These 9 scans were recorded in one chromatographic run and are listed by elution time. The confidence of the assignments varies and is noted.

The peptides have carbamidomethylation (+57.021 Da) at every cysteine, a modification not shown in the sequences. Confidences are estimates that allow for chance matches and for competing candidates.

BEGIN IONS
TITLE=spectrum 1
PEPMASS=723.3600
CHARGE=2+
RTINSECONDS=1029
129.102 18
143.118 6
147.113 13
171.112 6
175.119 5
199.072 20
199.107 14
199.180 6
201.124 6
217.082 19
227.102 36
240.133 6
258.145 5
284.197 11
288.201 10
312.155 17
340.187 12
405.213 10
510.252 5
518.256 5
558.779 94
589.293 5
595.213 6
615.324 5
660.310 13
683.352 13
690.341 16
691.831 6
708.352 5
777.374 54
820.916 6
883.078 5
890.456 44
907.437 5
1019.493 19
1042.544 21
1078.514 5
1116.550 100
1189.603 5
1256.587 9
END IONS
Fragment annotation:
129.102 → y1-H2O
147.113 → y1
199.072 → b2-H2O
199.107 → int. PE-CO
201.124 → int. SL
217.082 → b2
227.102 → int. PE
312.155 → b3-H2O
340.187 → int. LPE
510.252 → y9^2+
518.256 → y4
558.779 → y10^2+
589.293 → y5
615.324 → y11^2+
690.341 → y6
777.374 → y7
890.456 → y8
1019.493 → y9
1116.550 → y10
Likeliest peptide: ESLPELSTAQQN[Deamidated]K (55%); or ESLPELSTAQQ[Deamidated]NK (20%); or ESLPELSTAQ[Deamidated]QNK (20%)
The doubt is over which residue is modified.

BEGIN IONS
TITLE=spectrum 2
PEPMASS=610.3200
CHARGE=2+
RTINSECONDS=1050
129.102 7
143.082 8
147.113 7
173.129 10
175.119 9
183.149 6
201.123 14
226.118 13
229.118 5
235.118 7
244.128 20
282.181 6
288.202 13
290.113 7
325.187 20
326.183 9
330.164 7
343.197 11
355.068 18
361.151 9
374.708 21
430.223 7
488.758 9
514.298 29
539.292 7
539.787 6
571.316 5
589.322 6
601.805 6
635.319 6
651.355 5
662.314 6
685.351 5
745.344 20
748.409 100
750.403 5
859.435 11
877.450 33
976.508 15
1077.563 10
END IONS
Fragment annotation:
143.082 → b1
173.129 → int. TV-CO
175.119 → y1
201.123 → int. TV
226.118 → b2-H2O
229.118 → int. VE
235.118 → int. PH
244.128 → b2
288.202 → y2
325.187 → b3-H2O
326.183 → y5^2+
330.164 → int. TVE
343.197 → b3
374.708 → y6^2+
430.223 → y7-H2O^2+
488.758 → y8^2+
514.298 → y4
539.292 → y9^2+
601.805 → precursor-NH3^2+
651.355 → y5
748.409 → y6
859.435 → y7-H2O
877.450 → y7
976.508 → y8
1077.563 → y9
Likeliest peptide: [Carbamyl]-VTVEPHPELR (90%)

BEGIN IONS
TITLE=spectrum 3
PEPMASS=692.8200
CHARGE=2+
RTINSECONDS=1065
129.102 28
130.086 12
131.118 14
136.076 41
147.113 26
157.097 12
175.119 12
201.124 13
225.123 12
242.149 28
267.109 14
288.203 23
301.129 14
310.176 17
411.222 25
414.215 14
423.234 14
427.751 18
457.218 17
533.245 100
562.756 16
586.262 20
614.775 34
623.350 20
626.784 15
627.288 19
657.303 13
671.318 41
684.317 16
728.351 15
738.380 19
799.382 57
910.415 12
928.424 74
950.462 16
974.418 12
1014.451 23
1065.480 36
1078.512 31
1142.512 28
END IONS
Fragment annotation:
129.102 → a1
130.086 → y1-NH3
136.076 → Y immonium
147.113 → y1
157.097 → b1
267.109 → int. HE
301.129 → int. YH
310.176 → y2
411.222 → y3
457.218 → b3
533.245 → y9^2+
586.262 → b4
614.775 → y10^2+
657.303 → b5
728.351 → y6
799.382 → y7
910.415 → y8-H2O
928.424 → y8
974.418 → b8
1065.480 → y9
Likeliest peptide: [Carbamyl]-LYHEATTDTYK (99%)

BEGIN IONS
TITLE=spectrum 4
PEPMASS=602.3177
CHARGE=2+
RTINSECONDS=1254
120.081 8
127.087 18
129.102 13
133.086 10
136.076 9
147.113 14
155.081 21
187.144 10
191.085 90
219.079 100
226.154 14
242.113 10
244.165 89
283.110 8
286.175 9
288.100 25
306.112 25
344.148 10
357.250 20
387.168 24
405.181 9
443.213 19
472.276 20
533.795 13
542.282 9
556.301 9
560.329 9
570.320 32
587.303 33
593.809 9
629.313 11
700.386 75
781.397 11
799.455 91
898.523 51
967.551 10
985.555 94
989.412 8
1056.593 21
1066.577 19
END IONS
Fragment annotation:
129.102 → y1-H2O
147.113 → y1
155.081 → b2-CH4SO
191.085 → a2
219.079 → b2
226.154 → y2-H2O
242.113 → b3-CH4SO
244.165 → y2
286.175 → int. SVV
288.100 → b3-H2O
306.112 → b3
357.250 → y3
387.168 → b4-H2O
405.181 → b4
443.213 → int. VIDD
472.276 → y4
570.320 → precursor-CH4SO^2+
587.303 → y5
593.809 → precursor-NH3^2+
700.386 → y6
799.455 → y7
898.523 → y8
967.551 → y9-H2O
985.555 → y9
1056.593 → y10
Likeliest peptide: M[Oxidation]ASVVIDDLPK (99%)

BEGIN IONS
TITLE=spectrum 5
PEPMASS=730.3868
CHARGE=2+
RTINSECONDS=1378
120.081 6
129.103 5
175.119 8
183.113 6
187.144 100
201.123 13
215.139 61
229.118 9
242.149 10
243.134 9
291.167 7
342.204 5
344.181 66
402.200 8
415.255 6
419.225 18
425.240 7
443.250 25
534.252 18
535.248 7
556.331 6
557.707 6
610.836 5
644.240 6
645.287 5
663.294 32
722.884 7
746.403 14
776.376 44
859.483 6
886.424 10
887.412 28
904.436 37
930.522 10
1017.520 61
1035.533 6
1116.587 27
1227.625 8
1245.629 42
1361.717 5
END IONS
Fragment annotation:
129.103 → y1-H2O
187.144 → a2
201.123 → int. EV-CO
215.139 → b2
229.118 → int. EV
242.149 → int. LQ
243.134 → int. IE
291.167 → y3
342.204 → int. IEV
344.181 → b3
402.200 → y4-NH3
415.255 → a4
419.225 → y4
425.240 → b4-H2O
443.250 → b4
534.252 → y5
556.331 → b5
645.287 → y6-H2O
663.294 → y6
776.376 → y7
886.424 → y8-H2O
887.412 → y8-NH3
904.436 → y8
1017.520 → y9
1116.587 → y10
1227.625 → y11-H2O
1245.629 → y11
Likeliest peptide: TIEVLQLQ[Deamidated]DQGSK (99%)

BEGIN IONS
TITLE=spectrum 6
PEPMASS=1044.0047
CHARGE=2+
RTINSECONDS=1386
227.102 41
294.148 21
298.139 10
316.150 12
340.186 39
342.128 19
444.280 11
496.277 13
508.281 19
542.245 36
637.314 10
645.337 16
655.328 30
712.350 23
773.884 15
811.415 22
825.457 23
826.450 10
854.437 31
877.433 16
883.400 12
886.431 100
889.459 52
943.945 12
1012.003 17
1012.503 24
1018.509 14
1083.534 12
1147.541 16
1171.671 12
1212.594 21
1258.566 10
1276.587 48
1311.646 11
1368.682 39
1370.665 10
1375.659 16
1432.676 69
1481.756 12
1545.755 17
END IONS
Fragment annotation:
227.102 → int. PE
294.148 → y2
298.139 → b3-H2O
316.150 → b3
340.186 → int. PEL
342.128 → int. DPE
444.280 → y4-CH4SO
496.277 → int. PELGV
508.281 → y4
542.245 → b5
637.314 → b6-H2O
645.337 → y5
655.328 → b6
712.350 → b7
811.415 → b8
825.457 → y7-CH4SO
854.437 → y15-CH4SO^2+
877.433 → y15-H2O^2+
886.431 → y15^2+
889.459 → y7
943.945 → y16^2+
1012.003 → precursor-CH4SO^2+
1012.503 → precursor-CH4SO^2+ 13C
1018.509 → y8
1147.541 → y9
1212.594 → y10-CH4SO
1258.566 → y10-H2O
1276.587 → y10
1368.682 → y12-CH4SO
1375.659 → y11
1432.676 → y12
1481.756 → y13-CH4SO
1545.755 → y13
Likeliest peptide: LSDPELGVEEEPFHTIM[Oxidation]K (99%)

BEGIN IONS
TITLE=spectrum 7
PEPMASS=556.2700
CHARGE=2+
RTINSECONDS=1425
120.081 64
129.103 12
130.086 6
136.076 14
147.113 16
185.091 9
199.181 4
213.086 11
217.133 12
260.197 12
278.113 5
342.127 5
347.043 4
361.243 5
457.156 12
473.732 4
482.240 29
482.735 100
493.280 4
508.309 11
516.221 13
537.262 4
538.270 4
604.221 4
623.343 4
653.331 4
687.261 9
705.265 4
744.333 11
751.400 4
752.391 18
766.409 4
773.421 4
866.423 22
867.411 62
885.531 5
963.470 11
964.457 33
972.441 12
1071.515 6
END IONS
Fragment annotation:
120.081 → F immonium
129.103 → y1-H2O
130.086 → y1-NH3
147.113 → y1
185.091 → int. PD-CO
213.086 → int. PD
217.133 → a2
260.197 → y2
342.127 → int. PDE
361.243 → y3
457.156 → int. PDEN[Deamidated]
473.732 → y8-H2O^2+
482.735 → y8^2+
508.309 → y4
604.221 → b5
623.343 → y5
752.391 → y6
867.411 → y7
964.457 → y8
Likeliest peptide: FPDEN[Deamidated]FTLK (99%)

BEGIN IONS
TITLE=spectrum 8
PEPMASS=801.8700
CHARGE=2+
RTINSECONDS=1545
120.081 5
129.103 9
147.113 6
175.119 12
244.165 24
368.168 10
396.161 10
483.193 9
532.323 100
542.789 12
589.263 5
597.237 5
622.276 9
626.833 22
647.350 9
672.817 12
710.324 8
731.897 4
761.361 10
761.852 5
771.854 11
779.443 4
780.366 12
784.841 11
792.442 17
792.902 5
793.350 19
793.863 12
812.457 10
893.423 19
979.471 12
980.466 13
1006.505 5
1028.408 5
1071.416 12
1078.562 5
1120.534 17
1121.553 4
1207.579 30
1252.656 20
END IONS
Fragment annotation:
120.081 → F immonium
175.119 → y1
368.168 → a3
396.161 → b3
483.193 → b4
532.323 → y4
597.237 → b5
647.350 → y5
672.817 → y11^2+
710.324 → b6
793.350 → precursor-NH3^2+
893.423 → y7
1006.505 → y8
1071.416 → b9
1120.534 → y9
1207.579 → y10
Likeliest peptide: [Carbamyl]-TNHSNIMDDPFIR (99%)

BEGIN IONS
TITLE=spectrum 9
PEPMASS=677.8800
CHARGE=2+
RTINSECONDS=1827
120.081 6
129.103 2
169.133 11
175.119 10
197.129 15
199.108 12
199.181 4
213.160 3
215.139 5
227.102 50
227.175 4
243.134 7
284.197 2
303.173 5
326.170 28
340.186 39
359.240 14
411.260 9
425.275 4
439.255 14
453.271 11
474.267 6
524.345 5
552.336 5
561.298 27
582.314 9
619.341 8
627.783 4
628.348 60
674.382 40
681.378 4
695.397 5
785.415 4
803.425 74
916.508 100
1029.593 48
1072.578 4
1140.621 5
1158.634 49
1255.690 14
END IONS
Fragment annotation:
169.133 → a2
175.119 → y1
197.129 → b2
199.108 → int. PE-CO
199.181 → int. IL-CO
215.139 → int. EI-CO
227.102 → int. PE
227.175 → int. IL
243.134 → int. EI
326.170 → b3
340.186 → int. PEI
359.240 → y3
411.260 → a4
439.255 → b4
453.271 → int. PEIL
474.267 → y4
524.345 → a5
552.336 → b5
561.298 → y5
582.314 → int. PEILQ[Deamidated]
619.341 → y11-H2O^2+
628.348 → y11^2+
674.382 → y6
681.378 → b6
695.397 → int. PEILQ[Deamidated]L
785.415 → y7-H2O
803.425 → y7
916.508 → y8
1029.593 → y9
1140.621 → y10-H2O
1158.634 → y10
1255.690 → y11
Likeliest peptide: VPEILQ[Deamidated]LSDALR (99%)

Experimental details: Sample from Homo sapiens. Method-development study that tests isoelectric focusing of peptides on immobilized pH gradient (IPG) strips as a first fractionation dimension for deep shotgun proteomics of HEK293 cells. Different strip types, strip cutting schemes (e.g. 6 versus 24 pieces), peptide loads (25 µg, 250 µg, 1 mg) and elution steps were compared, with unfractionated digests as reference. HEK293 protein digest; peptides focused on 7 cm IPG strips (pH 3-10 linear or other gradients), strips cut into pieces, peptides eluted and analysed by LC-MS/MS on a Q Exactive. Protease: trypsin. Precursors were fragmented using HCD.